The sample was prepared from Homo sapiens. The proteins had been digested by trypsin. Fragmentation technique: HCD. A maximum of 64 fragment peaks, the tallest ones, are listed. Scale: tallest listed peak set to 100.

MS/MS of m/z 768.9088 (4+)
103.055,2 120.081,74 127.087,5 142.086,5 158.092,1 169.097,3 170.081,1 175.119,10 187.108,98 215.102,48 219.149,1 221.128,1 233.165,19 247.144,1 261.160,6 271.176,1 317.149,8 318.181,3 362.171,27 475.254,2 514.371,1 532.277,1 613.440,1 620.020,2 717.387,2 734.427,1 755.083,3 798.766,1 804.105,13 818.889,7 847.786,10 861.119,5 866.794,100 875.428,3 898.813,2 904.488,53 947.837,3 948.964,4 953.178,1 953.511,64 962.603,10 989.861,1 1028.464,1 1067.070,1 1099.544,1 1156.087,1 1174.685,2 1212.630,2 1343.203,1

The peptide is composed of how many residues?
25 residues long.

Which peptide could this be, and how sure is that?
DVFLGMFLYEYARRHPDYSVVLLLR (confident)

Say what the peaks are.
120.081 F immonium | 158.092 y1-NH3 | 175.119 y1 | 187.108 a2 | 215.102 b2 | 219.149 internal-VF-CO | 233.165 internal-FL-CO | 247.144 internal-VF | 261.160 internal-FL | 271.176 y2-NH3 | 318.181 internal-FLG | 362.171 b3 | 475.254 b4 | 514.371 y4 | 532.277 b5 | 613.440 y5 | 620.020 y15^3+ | 717.387 y17^3+ | 734.427 y12^2+ | 755.083 y18^3+ | 804.105 y19^3+ | 847.786 y20^3+ | 866.794 y21^3+ | 904.488 y22^3+ | 953.511 y23^3+ | 962.603 y8 | 1067.070 y17-NH3^2+ | 1174.685 y10

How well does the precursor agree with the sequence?
The calculated m/z comes out at 768.9087, for an error of +0.2 ppm.

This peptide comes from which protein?
Albumin (ALB, P02768), residues 348 to 372.

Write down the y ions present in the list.
y1, y4, y5, y8, y10, y12, y15, y17, y18, y19, y20, y21, y22 and y23.

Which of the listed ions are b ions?
b2, b3, b4 and b5.